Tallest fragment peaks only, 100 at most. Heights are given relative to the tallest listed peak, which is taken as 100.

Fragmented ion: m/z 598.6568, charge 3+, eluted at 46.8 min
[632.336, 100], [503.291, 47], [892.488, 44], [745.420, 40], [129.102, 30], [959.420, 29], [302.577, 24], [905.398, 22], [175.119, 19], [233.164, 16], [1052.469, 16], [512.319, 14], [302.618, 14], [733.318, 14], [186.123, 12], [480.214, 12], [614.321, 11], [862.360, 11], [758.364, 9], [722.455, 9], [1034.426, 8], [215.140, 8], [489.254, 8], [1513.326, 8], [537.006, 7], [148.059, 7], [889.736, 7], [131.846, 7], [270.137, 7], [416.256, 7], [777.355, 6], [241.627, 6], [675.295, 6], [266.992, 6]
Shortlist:
* AALKQPLLPEDEWQR (confidence 99%)
Mods: none
Bond coverage: 7 of 14
Taxon: Aspergillus brasiliensis
Measured neutral mass: 1792.949 Da
Order not fixed by the main ion series: A1-Q5, P6-L7, D11-E12, W13-Q14
Assigned peaks: 175.119 -> y1, 480.214 -> y7^2, 489.254 -> y3, 512.319 -> b5, 722.455 -> b7, 733.318 -> y5, 862.360 -> y6, 959.420 -> y7

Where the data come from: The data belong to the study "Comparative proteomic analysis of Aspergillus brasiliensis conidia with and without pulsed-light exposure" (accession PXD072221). Taxon: Aspergillus brasiliensis CBS 101740. Conditions of this sample: strain: CBS 101740; material: conidia; treatment: untreated control; dose: 0 J/cm2. Protein cleavage by trypsin. Spectrometer: Q Exactive HF.